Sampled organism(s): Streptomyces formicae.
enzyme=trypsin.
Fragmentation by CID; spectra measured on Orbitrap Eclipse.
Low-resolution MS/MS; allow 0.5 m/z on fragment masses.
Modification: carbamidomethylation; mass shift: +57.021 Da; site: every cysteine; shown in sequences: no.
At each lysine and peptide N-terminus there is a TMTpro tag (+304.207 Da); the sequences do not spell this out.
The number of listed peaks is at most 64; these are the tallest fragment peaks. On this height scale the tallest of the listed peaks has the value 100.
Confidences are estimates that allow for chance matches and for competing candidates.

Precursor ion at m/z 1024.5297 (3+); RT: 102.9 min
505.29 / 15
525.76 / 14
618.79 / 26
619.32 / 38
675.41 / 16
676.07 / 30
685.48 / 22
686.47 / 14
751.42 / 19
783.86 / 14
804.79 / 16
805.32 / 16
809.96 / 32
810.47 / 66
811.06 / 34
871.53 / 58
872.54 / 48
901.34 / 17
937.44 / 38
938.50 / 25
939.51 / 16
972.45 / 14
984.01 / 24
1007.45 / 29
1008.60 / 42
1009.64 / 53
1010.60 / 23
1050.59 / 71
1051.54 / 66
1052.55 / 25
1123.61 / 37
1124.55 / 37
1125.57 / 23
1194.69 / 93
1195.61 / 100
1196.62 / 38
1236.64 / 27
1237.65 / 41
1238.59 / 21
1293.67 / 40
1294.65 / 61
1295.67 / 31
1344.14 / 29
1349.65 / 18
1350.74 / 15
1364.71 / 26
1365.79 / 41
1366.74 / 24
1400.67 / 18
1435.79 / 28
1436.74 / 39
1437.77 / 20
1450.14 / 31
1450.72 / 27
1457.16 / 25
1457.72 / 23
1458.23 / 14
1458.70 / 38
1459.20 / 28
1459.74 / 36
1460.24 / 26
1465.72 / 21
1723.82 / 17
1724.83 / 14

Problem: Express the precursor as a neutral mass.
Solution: (m/z − 1.00728) × 3 = 3070.567 Da.

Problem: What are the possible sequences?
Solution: EESTWLWIDTAAAVADHGEAQVLVR
Reliability: near certain
Other candidates: nothing close

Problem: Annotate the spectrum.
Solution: b6^2 at 525.76, b7^2 at 618.79, y6 at 685.48, b4 at 751.42, y16^2 at 804.79, y8 at 871.53, b5 at 937.44, b5 M+1 at 938.50, y9 at 1008.60, b6 at 1050.59, y10 at 1123.61, y11 at 1194.69, b7 at 1236.64, y12 or b21^2 at 1293.67, b8 at 1349.65, b8 M+1 at 1350.74, y13 at 1364.71, y14 at 1435.79